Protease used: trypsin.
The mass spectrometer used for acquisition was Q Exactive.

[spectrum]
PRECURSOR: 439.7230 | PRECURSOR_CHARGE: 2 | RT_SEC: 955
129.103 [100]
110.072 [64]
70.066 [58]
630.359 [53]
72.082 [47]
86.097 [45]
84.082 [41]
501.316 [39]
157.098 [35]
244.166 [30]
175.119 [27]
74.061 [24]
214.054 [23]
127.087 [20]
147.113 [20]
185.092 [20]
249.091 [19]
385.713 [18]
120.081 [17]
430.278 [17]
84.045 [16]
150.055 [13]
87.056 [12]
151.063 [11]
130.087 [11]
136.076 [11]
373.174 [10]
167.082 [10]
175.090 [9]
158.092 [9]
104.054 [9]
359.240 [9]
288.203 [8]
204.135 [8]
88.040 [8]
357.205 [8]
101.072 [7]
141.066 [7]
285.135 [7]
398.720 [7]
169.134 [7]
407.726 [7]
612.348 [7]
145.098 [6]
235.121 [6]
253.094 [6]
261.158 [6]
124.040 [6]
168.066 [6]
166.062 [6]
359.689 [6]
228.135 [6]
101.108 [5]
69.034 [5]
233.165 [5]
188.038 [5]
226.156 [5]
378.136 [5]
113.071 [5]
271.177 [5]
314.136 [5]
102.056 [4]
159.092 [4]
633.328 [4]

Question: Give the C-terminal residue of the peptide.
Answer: Arginine, symbol R.

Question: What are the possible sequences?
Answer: TM[Oxidation]EAAALR, 99%

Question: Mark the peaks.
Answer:
m/z 74.061: a1
m/z 84.045: E-H2O immonium
m/z 86.097: L/I immonium
m/z 102.056: E immonium
m/z 104.054: M immonium
m/z 158.092: y1-NH3
m/z 175.119: y1
m/z 185.092: b2-CH4SO
m/z 249.091: b2
m/z 271.177: y2-NH3
m/z 288.203: y2
m/z 314.136: b3-CH4SO
m/z 359.240: y3
m/z 378.136: b3
m/z 407.726: parent-CH4SO²⁺
m/z 430.278: y4
m/z 501.316: y5
m/z 612.348: y6-H2O
m/z 630.359: y6

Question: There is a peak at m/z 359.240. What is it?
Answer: You are looking at y3 at m/z 359.240, which corresponds to the last 3 residues (ALR), charge 1+.

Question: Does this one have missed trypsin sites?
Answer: No site was missed.